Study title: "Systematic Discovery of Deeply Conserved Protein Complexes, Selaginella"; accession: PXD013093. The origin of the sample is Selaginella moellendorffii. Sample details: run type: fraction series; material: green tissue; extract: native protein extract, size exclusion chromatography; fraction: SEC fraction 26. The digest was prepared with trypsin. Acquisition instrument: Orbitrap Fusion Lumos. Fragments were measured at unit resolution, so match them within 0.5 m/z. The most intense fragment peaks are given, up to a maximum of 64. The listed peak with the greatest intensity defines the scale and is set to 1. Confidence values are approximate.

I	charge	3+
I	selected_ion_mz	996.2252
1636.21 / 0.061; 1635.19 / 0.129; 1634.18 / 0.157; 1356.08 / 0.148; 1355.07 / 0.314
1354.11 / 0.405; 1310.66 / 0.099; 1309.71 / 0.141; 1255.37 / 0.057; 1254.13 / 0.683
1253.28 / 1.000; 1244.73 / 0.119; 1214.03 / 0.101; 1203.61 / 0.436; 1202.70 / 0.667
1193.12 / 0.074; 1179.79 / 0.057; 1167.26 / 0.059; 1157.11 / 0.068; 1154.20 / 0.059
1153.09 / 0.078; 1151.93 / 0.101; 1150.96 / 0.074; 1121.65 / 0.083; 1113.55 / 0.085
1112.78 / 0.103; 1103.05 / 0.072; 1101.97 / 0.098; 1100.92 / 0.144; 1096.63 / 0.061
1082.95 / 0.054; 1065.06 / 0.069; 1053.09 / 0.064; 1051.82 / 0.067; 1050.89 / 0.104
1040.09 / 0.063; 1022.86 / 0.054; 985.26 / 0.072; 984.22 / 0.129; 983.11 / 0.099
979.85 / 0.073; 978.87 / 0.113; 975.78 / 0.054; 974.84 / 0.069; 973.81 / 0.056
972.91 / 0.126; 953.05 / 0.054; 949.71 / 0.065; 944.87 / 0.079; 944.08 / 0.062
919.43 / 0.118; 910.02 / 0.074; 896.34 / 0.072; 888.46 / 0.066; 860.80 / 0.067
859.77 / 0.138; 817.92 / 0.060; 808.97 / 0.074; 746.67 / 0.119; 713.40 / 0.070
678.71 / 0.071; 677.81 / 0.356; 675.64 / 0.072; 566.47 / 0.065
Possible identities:
1. GPNTITPDILKPDVTAPGVQILAAWTGLK: high, 90%
PTMs: none
Elemental formula: C137H224N34O40
Theoretical neutral mass: 2985.6539 Da
Precursor error: -0.0 ppm
Explained intensity: 37%
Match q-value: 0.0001
Protein: Uncharacterized protein (SELMODRAFT_443286, D8S074)
Identified fragments: y6 at 675.64, y7 at 746.67, y8 at 859.77, y9 at 972.91, y10 at 1100.92, y13 at 1354.11, y13++ at 677.81, y14++ at 713.40, y18++ at 919.43, y19++ at 983.11, y20++ at 1040.09, y21++ at 1096.63, y25++ at 1309.71, b10 at 1022.86, b11 at 1150.96, b16 at 1634.18, b16++ at 817.92, b21++ at 1065.06, b23++ at 1157.11, y10-H2O at 1082.95, b6-H2O at 566.47, y8 13C at 860.80, y9 13C at 973.81, y10 13C at 1101.97, y13 13C at 1355.07, b16 13C at 1635.19